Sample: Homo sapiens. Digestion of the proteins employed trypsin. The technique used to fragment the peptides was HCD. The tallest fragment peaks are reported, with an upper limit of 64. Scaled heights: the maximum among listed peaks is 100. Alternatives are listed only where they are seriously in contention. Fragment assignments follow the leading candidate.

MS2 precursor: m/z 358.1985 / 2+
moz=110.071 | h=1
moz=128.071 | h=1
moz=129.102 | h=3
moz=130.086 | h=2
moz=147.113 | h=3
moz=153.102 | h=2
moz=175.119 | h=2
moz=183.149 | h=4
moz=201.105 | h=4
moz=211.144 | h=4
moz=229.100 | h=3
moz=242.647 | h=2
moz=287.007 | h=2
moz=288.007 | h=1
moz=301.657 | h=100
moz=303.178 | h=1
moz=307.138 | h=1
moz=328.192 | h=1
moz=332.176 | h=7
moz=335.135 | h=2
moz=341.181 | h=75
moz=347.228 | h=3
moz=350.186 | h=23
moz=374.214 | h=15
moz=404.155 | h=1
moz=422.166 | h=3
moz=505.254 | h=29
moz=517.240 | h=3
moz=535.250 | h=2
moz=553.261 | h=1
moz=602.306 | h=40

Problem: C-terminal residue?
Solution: Arginine, written R.

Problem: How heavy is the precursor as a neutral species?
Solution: Applying (m/z − 1.00728) × 2 yields 714.382 Da.

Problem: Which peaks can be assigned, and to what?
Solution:
175.119  y1 +R
303.178  y2 +Q
374.214  y3 +A
505.254  y4 +M
602.306  y5 +P
301.657  y5 2+
211.144  b2 +IP
183.149  a2
201.105  int PM-CO
229.100  int PM

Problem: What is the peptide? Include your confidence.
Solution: IPMAQR, 90% / LPMAQR, 10%
The I/L forms fit the peaks equally well.

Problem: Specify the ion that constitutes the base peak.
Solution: The peak at m/z 301.657 is assigned to y5 2+, which represents the last 5 residues (PMAQR), charge 2+.